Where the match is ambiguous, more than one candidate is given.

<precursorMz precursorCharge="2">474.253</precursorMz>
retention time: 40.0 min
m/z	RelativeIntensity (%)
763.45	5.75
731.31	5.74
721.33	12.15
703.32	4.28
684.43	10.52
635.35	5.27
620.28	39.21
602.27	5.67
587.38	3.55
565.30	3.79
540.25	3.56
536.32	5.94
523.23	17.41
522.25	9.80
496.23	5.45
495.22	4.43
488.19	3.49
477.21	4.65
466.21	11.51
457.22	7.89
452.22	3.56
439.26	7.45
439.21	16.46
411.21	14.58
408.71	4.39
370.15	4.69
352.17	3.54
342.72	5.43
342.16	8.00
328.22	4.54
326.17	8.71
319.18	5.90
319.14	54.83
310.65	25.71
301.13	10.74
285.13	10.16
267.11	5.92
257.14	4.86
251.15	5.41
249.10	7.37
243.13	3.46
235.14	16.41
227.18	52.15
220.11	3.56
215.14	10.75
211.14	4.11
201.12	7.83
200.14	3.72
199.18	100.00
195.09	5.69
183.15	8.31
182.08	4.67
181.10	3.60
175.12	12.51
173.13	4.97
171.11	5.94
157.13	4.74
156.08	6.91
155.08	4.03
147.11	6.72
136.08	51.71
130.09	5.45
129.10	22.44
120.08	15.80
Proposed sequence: LLTPGFHY
Posterior probability: 0.99
Elemental formula: C47H66N10O11 | Calculated mass: 946.4913 Da | Intensity explained: 60% | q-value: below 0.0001 | Neutral mass: 946.491 Da | Termini: one end was not made by the enzyme
Interpreted peaks:
| m/z | ion |
|---|---|
| 182.08 | y1 +Y |
| 319.14 | y2 +H |
| 466.21 | y3 +F |
| 523.23 | y4 +G |
| 620.28 | y5 +P |
| 310.65 | y5(2+) |
| 721.33 | y6 +T |
| 227.18 | b2 +LL |
| 328.22 | b3 +T |
| 301.13 | y2-H2O |
| 703.32 | y6-H2O |
| 352.17 | y6-H2O(2+) |
| 408.71 | y7-H2O(2+) |
| 199.18 | a2 |
| 155.08 | internal PG |
| 215.14 | internal LT |
| 257.14 | internal FH-CO |
| 285.13 | internal FH |
| 342.16 | internal GFH |
| 120.08 | immonium F |
| 136.08 | immonium Y |

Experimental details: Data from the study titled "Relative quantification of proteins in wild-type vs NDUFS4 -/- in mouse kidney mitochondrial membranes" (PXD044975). The sample comes from Mus musculus. The sample: material: kidney mitochondrial membranes; genotype: wild type; health: healthy; time: age 4-5 weeks. The digesting enzyme was trypsin. Tandem mass spectra were obtained on Q Exactive HF by means of HCD fragmentation.